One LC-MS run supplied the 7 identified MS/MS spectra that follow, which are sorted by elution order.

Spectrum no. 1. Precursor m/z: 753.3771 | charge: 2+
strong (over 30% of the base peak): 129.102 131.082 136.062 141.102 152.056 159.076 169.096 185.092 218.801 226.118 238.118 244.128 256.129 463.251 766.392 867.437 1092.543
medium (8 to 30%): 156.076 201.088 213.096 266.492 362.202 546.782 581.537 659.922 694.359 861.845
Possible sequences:
- SASPAPQTTTTTTNK (prob. 0.90)
PTMs: none
Residues the ladder does not order: S1-A2, S3-A5, P6-Q7, T13-K15
Peaks accounted for: 362.202 y3, 463.251 y4, 766.392 y7, 867.437 y8, 1092.543 y10, 546.782 y10++, 159.076 b2, 129.102 y1-H2O, 244.128 y2-NH3, 131.082 a2, 238.118 internal ASP-H2O, 256.129 internal ASP

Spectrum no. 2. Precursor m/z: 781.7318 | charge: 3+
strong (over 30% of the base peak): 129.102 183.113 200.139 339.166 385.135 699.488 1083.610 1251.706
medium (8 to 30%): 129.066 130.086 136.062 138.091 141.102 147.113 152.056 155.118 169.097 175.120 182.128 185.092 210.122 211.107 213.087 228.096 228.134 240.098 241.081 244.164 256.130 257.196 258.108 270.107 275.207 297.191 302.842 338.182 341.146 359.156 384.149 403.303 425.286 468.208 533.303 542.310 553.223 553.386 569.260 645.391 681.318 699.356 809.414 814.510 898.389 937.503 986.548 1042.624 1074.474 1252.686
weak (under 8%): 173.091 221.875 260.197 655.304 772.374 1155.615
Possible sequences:
- QVQETSSSSASPAPGDDPAKKKK (prob. 0.90)
PTMs: none
Residues the ladder does not order: Q1-V2, Q3-S11, P12-A13, G15-D16, P18-K20
Peaks accounted for: 147.113 y1, 275.207 y2, 403.303 y3, 699.488 y6, 814.510 y7, 986.548 y9, 1083.610 y10, 542.310 y10++, 1251.706 y12, 228.134 b2, 129.102 y1-H2O, 130.086 y1-NH3, 257.196 y2-H2O, 533.303 y10-H2O++, 210.122 b2-H2O, 211.107 b2-NH3, 338.182 b3-H2O, 339.166 b3-NH3, 468.208 b4-NH3, 569.260 b5-NH3, 655.304 b6-H2O, 1074.474 b11-H2O, 200.139 a2, 141.102 internal PA-CO, 169.097 internal PA, 185.092 internal SP, 213.087 internal DP, 240.098 internal QE-H2O, 256.130 internal ASP, 258.108 internal QE, 270.107 internal PGD, 297.191 internal PAK, 341.146 internal APGD, 359.156 internal QET, 385.135 internal PGDD, 425.286 internal PAKK, 553.223 internal PAPGDD

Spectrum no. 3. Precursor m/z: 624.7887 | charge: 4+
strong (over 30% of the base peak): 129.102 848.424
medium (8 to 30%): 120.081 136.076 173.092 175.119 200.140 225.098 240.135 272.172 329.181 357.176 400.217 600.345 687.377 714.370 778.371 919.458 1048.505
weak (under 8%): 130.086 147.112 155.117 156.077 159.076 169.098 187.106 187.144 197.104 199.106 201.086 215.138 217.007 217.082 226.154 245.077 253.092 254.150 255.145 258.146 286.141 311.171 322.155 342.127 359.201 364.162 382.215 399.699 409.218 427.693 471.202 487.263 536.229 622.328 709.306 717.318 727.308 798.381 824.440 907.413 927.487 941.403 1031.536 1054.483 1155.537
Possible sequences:
- SHGRDSSVDEGTITDDHSLQSPR (prob. 0.99)
PTMs: none
Residues the ladder does not order: S1-H2, G3-S7, V8-D9, E10-I13
Peaks accounted for: 175.119 y1, 272.172 y2, 359.201 y3, 487.263 y4, 600.345 y5, 687.377 y6, 824.440 y7, 1054.483 y9, 1155.537 y10, 778.371 y14++, 225.098 b2, 727.308 b7, 364.162 b7++, 941.403 b9, 471.202 b9++, 255.145 y2-NH3, 536.229 b5-NH3, 709.306 b7-H2O, 197.104 a2, 311.171 internal SLQ-H2O, 329.181 internal SLQ

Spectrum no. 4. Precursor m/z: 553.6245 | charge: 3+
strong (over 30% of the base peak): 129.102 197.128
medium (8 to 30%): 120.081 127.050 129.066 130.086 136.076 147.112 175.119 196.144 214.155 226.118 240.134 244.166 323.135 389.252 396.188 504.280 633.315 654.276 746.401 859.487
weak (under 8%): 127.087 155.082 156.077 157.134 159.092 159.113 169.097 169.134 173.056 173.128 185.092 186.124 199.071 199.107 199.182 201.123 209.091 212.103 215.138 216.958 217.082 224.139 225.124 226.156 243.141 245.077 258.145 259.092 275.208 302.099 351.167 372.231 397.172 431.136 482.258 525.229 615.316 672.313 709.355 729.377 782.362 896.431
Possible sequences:
- QIGDEEKLLEDNKK (prob. 0.99)
PTMs: none
Residues the ladder does not order: Q1-I2, G3-K7
Peaks accounted for: 147.112 y1, 275.208 y2, 389.252 y3, 504.280 y4, 633.315 y5, 746.401 y6, 859.487 y7, 709.355 y12++, 129.102 y1-H2O, 130.086 y1-NH3, 372.231 y3-NH3, 615.316 y5-H2O, 729.377 y6-NH3, 224.139 b2-H2O, 225.124 b2-NH3, 396.188 b4-H2O, 397.172 b4-NH3, 525.229 b5-H2O, 654.276 b6-H2O, 782.362 b7-H2O, 896.431 b8-NH3, 214.155 a2, 302.099 internal GDE

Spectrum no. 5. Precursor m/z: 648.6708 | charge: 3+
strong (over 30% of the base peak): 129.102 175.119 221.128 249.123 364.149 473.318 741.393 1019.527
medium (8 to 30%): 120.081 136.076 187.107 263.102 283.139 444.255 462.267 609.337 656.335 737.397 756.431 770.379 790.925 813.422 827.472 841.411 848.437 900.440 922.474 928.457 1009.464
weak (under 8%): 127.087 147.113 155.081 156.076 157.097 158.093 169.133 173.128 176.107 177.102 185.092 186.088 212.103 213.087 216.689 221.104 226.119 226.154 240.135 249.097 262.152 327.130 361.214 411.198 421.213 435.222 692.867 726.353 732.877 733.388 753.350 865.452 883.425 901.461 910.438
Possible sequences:
- TFDVPSGGAERAPADKAVR (prob. 0.90)
PTMs: none
Residues the ladder does not order: T1-F2, S6-R11, P13-D15, K16-V18
Peaks accounted for: 175.119 y1, 473.318 y4, 756.431 y7, 827.472 y8, 692.867 y14++, 741.393 y15++, 790.925 y16++, 848.437 y17++, 249.123 b2, 364.149 b3, 158.093 y1-NH3, 732.877 y15-NH3++, 221.128 a2, 157.097 internal PS-CO, 185.092 internal PS, 186.088 internal GGA, 240.135 internal APA, 263.102 internal FD, 120.081 imm(F)

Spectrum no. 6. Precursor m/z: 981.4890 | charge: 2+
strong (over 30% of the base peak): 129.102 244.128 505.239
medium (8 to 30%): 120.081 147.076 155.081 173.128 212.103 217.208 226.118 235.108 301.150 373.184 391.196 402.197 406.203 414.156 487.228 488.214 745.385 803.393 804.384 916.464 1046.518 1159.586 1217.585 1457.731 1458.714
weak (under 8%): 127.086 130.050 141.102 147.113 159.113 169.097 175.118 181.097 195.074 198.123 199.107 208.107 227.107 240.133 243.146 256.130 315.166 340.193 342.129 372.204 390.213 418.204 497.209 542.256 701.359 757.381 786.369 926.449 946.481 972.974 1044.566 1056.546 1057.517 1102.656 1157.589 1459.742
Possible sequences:
- SRLTTEDLTAEPIESGSR (prob. 0.90)
PTMs: none
Residues the ladder does not order: S1-D7, T9-E11, P12-E14, S15-S17
Peaks accounted for: 175.118 y1, 406.203 y4, 745.385 y7, 1046.518 y10, 1159.586 y11, 803.393 b7, 916.464 b8, 1217.585 b11, 340.193 b3-NH3, 786.369 b7-NH3, 972.974 prec-NH3++

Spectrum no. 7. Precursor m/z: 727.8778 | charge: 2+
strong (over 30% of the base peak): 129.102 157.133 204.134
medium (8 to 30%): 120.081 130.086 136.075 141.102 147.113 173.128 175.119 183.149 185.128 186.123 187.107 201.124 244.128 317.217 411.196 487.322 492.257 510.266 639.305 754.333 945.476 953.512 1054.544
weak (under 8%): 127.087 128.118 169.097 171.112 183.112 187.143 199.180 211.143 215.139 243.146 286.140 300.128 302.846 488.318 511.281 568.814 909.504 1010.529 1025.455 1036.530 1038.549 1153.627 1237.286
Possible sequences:
- [-17.0265]-QGGGKVEDVDGLIGK (prob. 0.99)
PTMs: cyclisation to pyroglutamate on the N-terminus
Residues the ladder does not order: Q1-K5, V9-D10
Peaks accounted for: 147.113 y1, 204.134 y2, 317.217 y3, 487.322 y5, 945.476 y9, 411.196 b5, 510.266 b6, 639.305 b7, 754.333 b8, 1025.455 b11, 129.102 y1-H2O, 130.086 y1-NH3, 186.123 y2-H2O, 187.107 y2-NH3, 492.257 b6-H2O, 243.146 internal GGK, 286.140 internal DGL

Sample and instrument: Trypsin shaving of 1e9 conidia for 5 min at 37 C, filtered, acidified, dried; nanoLC (C18, 90 min gradient) on Q Exactive HF, Top15 DDA, positive mode. Sample details: material: conidial surface peptides (trypsin shaving); medium: potato dextrose agar. Cleavage enzyme: trypsin. Instrument for these spectra: Q Exactive HF.